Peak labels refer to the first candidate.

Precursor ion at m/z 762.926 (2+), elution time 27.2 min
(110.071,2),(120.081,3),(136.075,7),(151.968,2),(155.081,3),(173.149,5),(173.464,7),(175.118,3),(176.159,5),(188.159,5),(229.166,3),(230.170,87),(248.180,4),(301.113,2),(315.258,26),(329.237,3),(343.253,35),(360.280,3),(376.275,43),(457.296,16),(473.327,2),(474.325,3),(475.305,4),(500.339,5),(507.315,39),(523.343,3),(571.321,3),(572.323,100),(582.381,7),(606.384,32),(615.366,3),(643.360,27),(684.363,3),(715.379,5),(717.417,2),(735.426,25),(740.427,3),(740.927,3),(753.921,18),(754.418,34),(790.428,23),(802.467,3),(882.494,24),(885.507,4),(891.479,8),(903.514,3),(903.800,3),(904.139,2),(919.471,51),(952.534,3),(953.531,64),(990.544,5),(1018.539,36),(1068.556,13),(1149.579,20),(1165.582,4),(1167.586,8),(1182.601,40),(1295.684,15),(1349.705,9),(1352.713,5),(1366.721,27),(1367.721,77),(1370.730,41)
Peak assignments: 376.275 = y1, 507.315 = y2, 606.384 = y3, 735.426 = y4, 882.494 = y5, 953.531 = y6, 1068.556 = y7, 1182.601 = y8, 343.253 = b1, 457.296 = b2, 572.323 = b3, 643.360 = b4, 790.428 = b5, 919.471 = b6, 1018.539 = b7, 1149.579 = b8, 717.417 = y4-H2O, 1165.582 = y8-NH3, 315.258 = a1, 615.366 = a4, 891.479 = a6, 990.544 = a7, 753.921 = precursor-H2O²⁺, 754.418 = precursor-NH3²⁺, 301.113 = int. NDA, 120.081 = imm(F), 230.170 = cleaved tag
ID: [TMT6plex]-INDAFEVMK[TMT6plex] - almost certain
Modified residues: a TMT 6/10/11-plex tag on the N-terminus and a TMT 6/10/11-plex tag on K9
Calculated mass: 1523.8423 Da
Bond coverage: 8 of 8
From protein: S-(hydroxymethyl)glutathione dehydrogenase (CTHT_0052630, G0SDQ6)
Residues: 362-370
Taxon: Chaetomium thermophilum
Precursor neutral mass: 1523.837 Da
Order taken from the database: none

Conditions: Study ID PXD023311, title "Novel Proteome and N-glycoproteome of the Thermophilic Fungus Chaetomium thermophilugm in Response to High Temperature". Sample source (organism): Thermochaetoides thermophila. Recorded for this sample: strain: CGMCC 3.17990; material: mycelium; medium: CCM medium; time: 3 days growth; temperature: 30, 50 and 55 °C mixed in one TMT set; fraction: 3. Peptides were generated by digestion with trypsin. The instrument in this experiment was Q Exactive Plus; ions were fragmented by HCD.